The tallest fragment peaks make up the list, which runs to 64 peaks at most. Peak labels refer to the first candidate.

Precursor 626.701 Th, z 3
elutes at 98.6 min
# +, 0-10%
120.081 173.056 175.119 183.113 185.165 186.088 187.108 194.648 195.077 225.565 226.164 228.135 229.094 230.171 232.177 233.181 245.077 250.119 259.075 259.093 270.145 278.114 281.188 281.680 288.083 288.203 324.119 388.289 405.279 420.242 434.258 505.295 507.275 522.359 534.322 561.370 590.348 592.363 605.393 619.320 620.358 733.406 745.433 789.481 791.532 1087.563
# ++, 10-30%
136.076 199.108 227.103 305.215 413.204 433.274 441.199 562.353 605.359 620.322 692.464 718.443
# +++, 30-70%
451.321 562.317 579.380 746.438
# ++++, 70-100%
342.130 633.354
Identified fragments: 199.11 = internal-PE-CO | 226.16 = y1²⁺ | 227.10 = internal-PE | 245.08 = internal-ED | 281.68 = y2-NH3²⁺ | 305.22 = tag ion | 324.12 = internal-PED-H2O | 342.13 = internal-PED | 405.28 = a1 | 433.27 = b1 | 441.20 = internal-PEDV | 451.32 = y1 | 534.32 = a2 | 561.37 = y2-H2O | 562.32 = b2 | 562.35 = y2-NH3 | 579.38 = y2 | 605.36 = a3 | 633.35 = b3 | 692.46 = y3 | 718.44 = a4 | 746.44 = b4 | 791.53 = y4 | 1087.56 = b7
Peptide: [TMTpro]-QEAIPEDVIQK[TMTpro] (prob. 0.99)
PTMs: a TMTpro tag on the N-terminus and a TMTpro tag on K11
Chemical formula: C71[13C]14H142N16[15N]4O26
Cleavages seen: 8 of 10
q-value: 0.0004
From protein: Insulin-degrading enzyme (Ide, P35559)
Location: 502-512
Order not fixed by the main ion series: P5-D7

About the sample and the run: Species of origin: Rattus norvegicus. The protease here was trypsin. The fragmentation method was HCD, and the measurements were made on Orbitrap Fusion.